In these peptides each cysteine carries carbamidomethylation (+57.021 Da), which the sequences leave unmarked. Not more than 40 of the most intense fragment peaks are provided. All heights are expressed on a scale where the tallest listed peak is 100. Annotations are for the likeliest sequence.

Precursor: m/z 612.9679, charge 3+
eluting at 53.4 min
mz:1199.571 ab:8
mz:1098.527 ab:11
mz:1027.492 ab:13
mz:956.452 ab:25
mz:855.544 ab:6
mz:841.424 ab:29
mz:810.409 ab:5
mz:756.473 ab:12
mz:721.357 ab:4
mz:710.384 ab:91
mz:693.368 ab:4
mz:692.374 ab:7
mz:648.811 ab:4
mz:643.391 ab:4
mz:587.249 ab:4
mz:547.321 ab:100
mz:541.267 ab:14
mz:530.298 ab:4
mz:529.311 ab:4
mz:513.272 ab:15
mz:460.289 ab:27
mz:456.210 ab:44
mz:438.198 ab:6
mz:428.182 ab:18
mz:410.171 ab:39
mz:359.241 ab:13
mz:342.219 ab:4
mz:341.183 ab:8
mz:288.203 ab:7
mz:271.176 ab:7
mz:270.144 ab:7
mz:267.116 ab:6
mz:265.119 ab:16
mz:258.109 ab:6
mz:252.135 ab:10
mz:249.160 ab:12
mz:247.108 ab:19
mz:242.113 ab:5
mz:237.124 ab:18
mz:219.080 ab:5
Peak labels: y2 +LR = 288.203; y3 +A = 359.241; y4 +T = 460.289; y5 +S = 547.321; y6 +Y = 710.384; y7 +M = 841.424; y8 +D = 956.452; y9 +A = 1027.492; y10 +A = 1098.527; y11 +T = 1199.571; y12^2 +P = 648.811; b2 +YT = 265.119; b3 +Y = 428.182; b4 +I = 541.267; b7 +PTA = 810.409; y2-NH3 = 271.176; y5-H2O = 529.311; y5-NH3 = 530.298; y6-H2O = 692.374; b2-H2O = 247.108; b3-H2O = 410.171; b6-H2O = 721.357; a2 = 237.124; a4 = 513.272; internal-PTA-H2O = 252.135; internal-AAD = 258.109; internal-PTA = 270.144; internal-PTAA = 341.183; internal-PTAAD = 456.210; internal-PTAADM = 587.249
Possible identities:
  YTYIPTAADMYSTALR: 99%
Modified residues: none
Formula: C83H125N19O26S
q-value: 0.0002
Organism: Galleria mellonella
Order taken from the database: Y1-T2, L15-R16

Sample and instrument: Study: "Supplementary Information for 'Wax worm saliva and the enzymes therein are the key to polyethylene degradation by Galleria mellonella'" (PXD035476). Organism: Galleria mellonella. Sample details: material: saliva; time: larva; medium: beeswax. Proteins were cut into peptides with trypsin. MS used: Q Exactive HF.